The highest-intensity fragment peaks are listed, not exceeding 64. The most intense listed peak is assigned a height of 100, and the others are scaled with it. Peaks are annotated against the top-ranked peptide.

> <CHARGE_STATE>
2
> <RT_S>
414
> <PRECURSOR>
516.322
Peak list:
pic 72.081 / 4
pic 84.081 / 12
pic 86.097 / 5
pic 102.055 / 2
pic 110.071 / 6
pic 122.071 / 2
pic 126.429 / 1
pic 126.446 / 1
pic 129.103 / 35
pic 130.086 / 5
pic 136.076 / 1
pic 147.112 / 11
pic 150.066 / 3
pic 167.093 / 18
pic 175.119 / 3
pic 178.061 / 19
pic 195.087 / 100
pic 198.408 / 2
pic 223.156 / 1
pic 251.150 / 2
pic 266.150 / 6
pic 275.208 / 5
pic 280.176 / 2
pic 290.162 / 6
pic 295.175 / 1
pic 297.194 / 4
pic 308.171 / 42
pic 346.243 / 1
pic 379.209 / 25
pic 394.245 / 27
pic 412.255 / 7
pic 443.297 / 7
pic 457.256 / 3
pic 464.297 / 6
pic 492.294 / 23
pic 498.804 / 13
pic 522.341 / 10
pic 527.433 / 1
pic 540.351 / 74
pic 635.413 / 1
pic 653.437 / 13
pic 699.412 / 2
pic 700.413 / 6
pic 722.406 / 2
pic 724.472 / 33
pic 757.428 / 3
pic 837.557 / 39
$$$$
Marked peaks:
147.11	y1+
275.21	y2+
346.24	y3+
443.30	y4+
540.35	y5+
653.44	y6+
724.47	y7+
837.56	y8+
195.09	b2+
308.17	b3+
379.21	b4+
492.29	b5+
295.18	b6++
757.43	b8+
129.10	y1-H2O+
130.09	y1-NH3+
290.16	b3-H2O+
167.09	a2+
280.18	a3+
464.30	a5+
223.16	int(HL-CO)
251.15	int(HL)
266.15	int(PPA)
297.19	int(PAK)
394.25	int(PPAK)
84.08	Imm-K-NH3
86.10	Imm-L/I
110.07	Imm-H
Matches:
1. GHLALPPAKK (0.99)
Modified residues: none
Chemical formula: C48H82N14O11
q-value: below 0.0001
Order not fixed by the main ion series: G1-H2

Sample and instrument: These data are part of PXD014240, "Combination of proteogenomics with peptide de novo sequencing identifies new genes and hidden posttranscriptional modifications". Organism: Sordaria macrospora. Conditions of this sample: strain: R19027 (wild type); genotype: wild type; genome: PRJNA391581; material: mycelium; time: 7 days; medium: BMM liquid medium; method: trypsin digestion, pH 8. Enzyme: trypsin.